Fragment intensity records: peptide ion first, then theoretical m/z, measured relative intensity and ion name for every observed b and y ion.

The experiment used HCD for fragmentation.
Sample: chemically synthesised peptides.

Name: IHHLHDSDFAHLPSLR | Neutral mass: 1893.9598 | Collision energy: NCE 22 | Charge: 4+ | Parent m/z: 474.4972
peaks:
175.1190 (rel. int. 1.0) y1
236.6475 (rel. int. 15.0) y4++
251.1503 (rel. int. 16.0) b2
293.1896 (rel. int. 7.0) y5++
319.6797 (rel. int. 5.0) b5++
361.7190 (rel. int. 5.0) y6++
375.2350 (rel. int. 1.0) y3
377.1932 (rel. int. 5.0) b6++
388.2092 (rel. int. 4.0) b3
437.5390 (rel. int. 70.0) b11+++
465.5652 (rel. int. 2.0) y12+++
472.2878 (rel. int. 100.0) y4
475.2337 (rel. int. 68.0) b12+++
478.2227 (rel. int. 4.0) b8++
503.2599 (rel. int. 5.0) y13+++
548.9462 (rel. int. 53.0) y14+++
551.7569 (rel. int. 6.0) b9++
571.8013 (rel. int. 8.0) y10++
585.3719 (rel. int. 9.0) y5
587.2755 (rel. int. 18.0) b10++
594.6325 (rel. int. 35.0) y15+++
629.3148 (rel. int. 18.0) y11++
655.8049 (rel. int. 41.0) b11++
697.8442 (rel. int. 4.0) y12++
712.3469 (rel. int. 5.0) b12++
1173.5436 (rel. int. 4.0) b10

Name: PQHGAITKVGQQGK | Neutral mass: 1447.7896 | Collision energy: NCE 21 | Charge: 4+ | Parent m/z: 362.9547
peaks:
147.1128 (rel. int. 6.0) y1
182.0924 (rel. int. 39.0) b3++
204.1343 (rel. int. 8.0) y2
210.6031 (rel. int. 27.0) b4++
226.1186 (rel. int. 5.0) b2
246.1217 (rel. int. 39.0) b5++
278.4925 (rel. int. 3.0) b8+++
302.6637 (rel. int. 11.0) b6++
308.6743 (rel. int. 13.0) y6++
311.5153 (rel. int. 20.0) b9+++
320.1942 (rel. int. 15.0) y9+++
330.5224 (rel. int. 5.0) b10+++
332.1928 (rel. int. 9.0) y3
343.8732 (rel. int. 3.0) y10+++
353.1876 (rel. int. 5.0) b7++
372.7218 (rel. int. 21.0) y7++
408.5667 (rel. int. 6.0) y12+++
415.8948 (rel. int. 7.0) b12+++
417.2350 (rel. int. 12.0) b8++
420.1990 (rel. int. 11.0) b4
423.2456 (rel. int. 100.0) y8++
434.9019 (rel. int. 7.0) b13+++
451.2529 (rel. int. 14.0) y13+++
460.2514 (rel. int. 6.0) y4
479.7876 (rel. int. 98.0) y9++
491.2361 (rel. int. 44.0) b5
515.3062 (rel. int. 18.0) y10++
517.2729 (rel. int. 65.0) y5
543.8170 (rel. int. 29.0) y11++
559.3093 (rel. int. 9.0) b11++
604.3202 (rel. int. 12.0) b6
616.3413 (rel. int. 35.0) y6
705.3679 (rel. int. 6.0) b7
744.4363 (rel. int. 7.0) y7
845.4839 (rel. int. 6.0) y8

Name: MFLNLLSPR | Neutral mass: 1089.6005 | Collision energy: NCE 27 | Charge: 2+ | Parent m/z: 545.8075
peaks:
175.1190 (rel. int. 3.0) y1
272.1717 (rel. int. 17.0) y2
279.1162 (rel. int. 84.0) b2
359.2037 (rel. int. 59.0) y3
392.2002 (rel. int. 17.0) b3
406.7531 (rel. int. 6.0) y7++
472.2878 (rel. int. 73.0) y4
480.2873 (rel. int. 5.0) y8++
506.2432 (rel. int. 11.0) b4
585.3719 (rel. int. 33.0) y5
619.3272 (rel. int. 12.0) b5
699.4148 (rel. int. 85.0) y6
732.4113 (rel. int. 3.0) b6
812.4988 (rel. int. 100.0) y7
959.5673 (rel. int. 21.0) y8